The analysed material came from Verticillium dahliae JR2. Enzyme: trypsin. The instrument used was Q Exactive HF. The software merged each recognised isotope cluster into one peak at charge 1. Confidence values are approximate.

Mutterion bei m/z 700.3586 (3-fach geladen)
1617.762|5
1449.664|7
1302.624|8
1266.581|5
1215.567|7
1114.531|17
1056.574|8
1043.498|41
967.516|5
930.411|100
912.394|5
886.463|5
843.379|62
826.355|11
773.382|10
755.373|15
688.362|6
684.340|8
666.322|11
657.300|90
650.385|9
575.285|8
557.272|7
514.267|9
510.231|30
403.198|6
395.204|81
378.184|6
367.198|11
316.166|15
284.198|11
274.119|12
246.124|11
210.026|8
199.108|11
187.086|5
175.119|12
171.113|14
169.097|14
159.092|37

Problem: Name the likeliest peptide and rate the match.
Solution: LGIPTPAFSTALSWFDGYR (prob. 99%)

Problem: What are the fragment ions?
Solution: 159.092 is immonium W, 169.097 is internal-PA, 171.113 is b2, 175.119 is y1, 199.108 is internal-PT, 246.124 is internal-SW-CO, 274.119 is internal-SW, 284.198 is b3, 316.166 is internal-PAF, 367.198 is internal-PTPA, 395.204 is y3, 403.198 is internal-PAFS, 510.231 is y4, 514.267 is internal-PTPAF, 575.285 is internal-PAFSTA, 650.385 is b7, 657.300 is y5, 826.355 is y6-NH3, 843.379 is y6, 912.394 is y7-H2O, 930.411 is y7, 1043.498 is y8, 1056.574 is b11, 1114.531 is y9, 1302.624 is y11, 1617.762 is y14

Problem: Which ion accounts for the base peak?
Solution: At m/z 930.411: y7, corresponding to the last 7 residues (SWFDGYR), charge 1+.